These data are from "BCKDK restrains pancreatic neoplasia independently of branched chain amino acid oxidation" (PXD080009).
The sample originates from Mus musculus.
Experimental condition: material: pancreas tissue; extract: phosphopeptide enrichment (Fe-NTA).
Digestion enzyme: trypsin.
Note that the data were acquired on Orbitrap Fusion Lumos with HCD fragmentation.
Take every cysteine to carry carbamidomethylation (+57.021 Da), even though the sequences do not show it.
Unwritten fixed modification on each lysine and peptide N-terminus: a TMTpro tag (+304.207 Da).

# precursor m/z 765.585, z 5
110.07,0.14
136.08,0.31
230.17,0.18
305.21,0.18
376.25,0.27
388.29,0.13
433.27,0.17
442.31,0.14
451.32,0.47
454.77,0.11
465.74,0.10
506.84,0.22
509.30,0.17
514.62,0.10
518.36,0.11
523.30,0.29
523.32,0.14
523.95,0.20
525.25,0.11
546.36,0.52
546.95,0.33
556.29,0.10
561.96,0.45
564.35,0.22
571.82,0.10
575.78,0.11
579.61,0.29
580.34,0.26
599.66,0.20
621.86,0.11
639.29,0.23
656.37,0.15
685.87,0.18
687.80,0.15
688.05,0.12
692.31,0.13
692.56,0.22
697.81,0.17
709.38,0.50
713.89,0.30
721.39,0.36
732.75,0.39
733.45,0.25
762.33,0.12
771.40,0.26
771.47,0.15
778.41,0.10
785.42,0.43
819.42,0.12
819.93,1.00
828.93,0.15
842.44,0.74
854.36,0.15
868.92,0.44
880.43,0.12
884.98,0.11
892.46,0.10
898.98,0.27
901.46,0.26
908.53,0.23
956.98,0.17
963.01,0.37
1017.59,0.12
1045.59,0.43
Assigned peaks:
110.07 → imm H
136.08 → imm Y
305.21 → intact tag
376.25 → b1
433.27 → b2
442.31 → y2^2
451.32 → y1
454.77 → b6^2
506.84 → y3^2
518.36 → a3
523.30 → b7^2
523.95 → b12^3
525.25 → internal-PPMAQ
546.36 → b3
561.96 → b13^3
564.35 → y4^2
571.82 → b8^2
579.61 → y9^3
599.66 → b14^3
621.86 → y5^2
639.29 → internal-PPMAQN
656.37 → y6-H3PO4^2
685.87 → b10^2
713.89 → y7-H3PO4^2
721.39 → b11^2
771.40 → y8-H3PO4^2
771.47 → b5
785.42 → b12^2
819.93 → y9-H3PO4^2
842.44 → b13^2
868.92 → y9^2
898.98 → b14^2
901.46 → y10-H3PO4^2
908.53 → b6
963.01 → b15^2
1017.59 → a7
1045.59 → b7
Proposed peptide: AGIPQHHPPMAQNLQYPDDS(+79.97)DDEKK
Estimated confidence: 0.99
Next best: none found
Chemical formula: C145[13C]21H259N38[15N]6O54PS
Explained intensity: 69%
Protein match: Nectin-1 (Nectin1, Q9JKF6)
Position in protein: 402-426
Organism: Mus musculus
Observed mass: 3822.889 Da
Order not shown by the fragments: P4-Q5, P9-M10, P17-S20